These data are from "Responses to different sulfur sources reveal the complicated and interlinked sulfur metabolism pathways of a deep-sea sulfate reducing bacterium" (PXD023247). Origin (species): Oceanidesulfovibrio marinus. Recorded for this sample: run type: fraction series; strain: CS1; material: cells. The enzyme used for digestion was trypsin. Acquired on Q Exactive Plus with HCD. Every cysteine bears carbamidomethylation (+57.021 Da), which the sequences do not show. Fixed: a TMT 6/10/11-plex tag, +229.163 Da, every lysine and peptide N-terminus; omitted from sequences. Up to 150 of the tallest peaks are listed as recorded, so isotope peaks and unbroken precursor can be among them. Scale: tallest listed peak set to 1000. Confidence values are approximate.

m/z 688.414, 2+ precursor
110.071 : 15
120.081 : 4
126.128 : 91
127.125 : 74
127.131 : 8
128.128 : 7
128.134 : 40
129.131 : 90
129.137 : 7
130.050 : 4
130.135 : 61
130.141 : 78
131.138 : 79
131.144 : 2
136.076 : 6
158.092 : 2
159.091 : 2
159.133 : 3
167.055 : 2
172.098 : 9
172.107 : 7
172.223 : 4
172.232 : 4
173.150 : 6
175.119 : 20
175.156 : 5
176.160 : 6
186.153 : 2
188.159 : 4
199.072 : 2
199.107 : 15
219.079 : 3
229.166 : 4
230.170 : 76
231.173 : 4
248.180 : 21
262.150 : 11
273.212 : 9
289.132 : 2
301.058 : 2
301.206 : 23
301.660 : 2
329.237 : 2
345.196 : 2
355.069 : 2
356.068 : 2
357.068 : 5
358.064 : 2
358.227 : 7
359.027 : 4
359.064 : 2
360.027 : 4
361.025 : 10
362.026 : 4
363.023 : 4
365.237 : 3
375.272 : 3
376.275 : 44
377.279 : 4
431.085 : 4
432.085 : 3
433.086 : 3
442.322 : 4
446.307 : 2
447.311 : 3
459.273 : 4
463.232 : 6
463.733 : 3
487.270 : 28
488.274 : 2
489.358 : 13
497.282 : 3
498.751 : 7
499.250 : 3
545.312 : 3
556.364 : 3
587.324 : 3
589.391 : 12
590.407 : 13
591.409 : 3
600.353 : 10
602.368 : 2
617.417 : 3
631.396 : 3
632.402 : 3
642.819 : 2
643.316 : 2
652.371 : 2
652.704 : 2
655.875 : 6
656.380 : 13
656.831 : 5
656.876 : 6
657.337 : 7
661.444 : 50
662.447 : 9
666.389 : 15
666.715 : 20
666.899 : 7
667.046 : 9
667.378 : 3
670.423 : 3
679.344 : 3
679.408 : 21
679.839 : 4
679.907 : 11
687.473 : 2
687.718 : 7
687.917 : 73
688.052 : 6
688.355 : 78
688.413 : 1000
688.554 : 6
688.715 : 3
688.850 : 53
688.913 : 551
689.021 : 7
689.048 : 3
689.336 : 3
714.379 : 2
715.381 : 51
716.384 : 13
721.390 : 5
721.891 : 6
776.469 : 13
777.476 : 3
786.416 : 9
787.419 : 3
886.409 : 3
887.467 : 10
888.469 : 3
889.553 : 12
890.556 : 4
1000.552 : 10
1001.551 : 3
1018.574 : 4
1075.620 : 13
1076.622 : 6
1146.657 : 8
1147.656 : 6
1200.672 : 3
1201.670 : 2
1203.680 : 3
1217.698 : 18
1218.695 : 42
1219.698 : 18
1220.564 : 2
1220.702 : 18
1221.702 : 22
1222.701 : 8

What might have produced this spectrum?
AGELDATLK
Confidence: firm, 99%

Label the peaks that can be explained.
- precursor++, 688.413
- tag reporter, 126.128
- tag reporter, 129.131
- tag reporter, 131.138
- tag reporter, 130.141
- tag ion, 230.170
- tag reporter, 127.125
- tag reporter, 130.135
- b5, 715.381
- y4, 661.444
- y1, 376.275
- tag reporter, 128.134
- b3, 487.270
- b1, 301.206
- precursor-H2O++, 679.408
- b5 isotope, 716.384
- y8, 1075.620
- y2, 489.358
- y3, 590.407
- y5, 776.469
- y6, 889.553
- precursor-H2O++ isotope, 679.907
- b4, 600.353
- b7, 887.467
- b8, 1000.552
- a1, 273.212
- y4 isotope, 662.447
- b6, 786.416
- tag reporter, 127.131
- tag reporter, 129.137
- b2, 358.227
- tag reporter, 128.128
- y8 isotope, 1076.622
- y1 isotope, 377.279
- a3, 459.273
- tag ion isotope, 231.173
- y6 isotope, 890.556
- b7 isotope, 888.469
- b8 isotope, 1001.551
- y5 isotope, 777.476
- y3 isotope, 591.409
- b6 isotope, 787.419
- b3 isotope, 488.274
- tag reporter, 131.144

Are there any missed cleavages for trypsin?
None.

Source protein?
Glycosyltransferase family 2 protein (E8L03_04730, A0ABX6NDY6), residues 282 to 290 (other genes whose proteins hold it: 1).

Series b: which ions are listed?
b1, b2, b3, b4, b5, b6, b7 and b8.

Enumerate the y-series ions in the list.
y1, y2, y3, y4, y5, y6 and y8.